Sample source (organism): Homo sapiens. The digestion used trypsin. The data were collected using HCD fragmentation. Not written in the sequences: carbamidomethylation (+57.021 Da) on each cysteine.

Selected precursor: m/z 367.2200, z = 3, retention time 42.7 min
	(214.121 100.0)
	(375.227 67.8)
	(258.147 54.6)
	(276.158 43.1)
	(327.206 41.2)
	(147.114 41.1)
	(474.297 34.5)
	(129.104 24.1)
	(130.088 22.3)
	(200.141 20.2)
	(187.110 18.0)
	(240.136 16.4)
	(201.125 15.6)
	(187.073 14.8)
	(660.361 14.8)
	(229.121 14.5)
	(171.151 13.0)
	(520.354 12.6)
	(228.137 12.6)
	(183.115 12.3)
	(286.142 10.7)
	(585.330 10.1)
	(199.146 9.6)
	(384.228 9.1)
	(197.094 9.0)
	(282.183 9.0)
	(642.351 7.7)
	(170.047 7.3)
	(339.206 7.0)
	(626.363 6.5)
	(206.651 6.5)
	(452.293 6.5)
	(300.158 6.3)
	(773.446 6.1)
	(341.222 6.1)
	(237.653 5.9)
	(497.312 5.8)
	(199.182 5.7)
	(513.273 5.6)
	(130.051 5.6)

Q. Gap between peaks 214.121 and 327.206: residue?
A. The gap is 113.085, which matches leucine or isoleucine (L/I), residue mass 113.084.

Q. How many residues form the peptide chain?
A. 10 residues in total.

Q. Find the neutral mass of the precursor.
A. 1098.638 Da, the result of (m/z minus 1.00728) times 3.

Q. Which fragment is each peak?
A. 147.11 (y1 +K), 276.16 (y2 +E), 375.23 (y3 +V), 474.30 (y4 +V), 237.65 (y4++), 660.36 (y6 +GE), 773.45 (y7 +L), 214.12 (b2 +VN), 327.21 (b3 +I), 497.31 (b5 +LG), 626.36 (b6 +E), 129.10 (y1-H2O), 130.09 (y1-NH3), 258.15 (y2-H2O), 585.33 (y5-H2O), 642.35 (y6-H2O), 197.09 (b2-NH3), 171.15 (internal VV-CO), 187.07 (internal GE), 199.15 (internal VV), 200.14 (internal NI-CO), 201.13 (internal EV-CO), 228.14 (internal NI), 229.12 (internal EV), 286.14 (internal GEV), 300.16 (internal LGE), 341.22 (internal NIL)

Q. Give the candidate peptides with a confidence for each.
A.
  VNILGEVVEK [almost certain, 99%]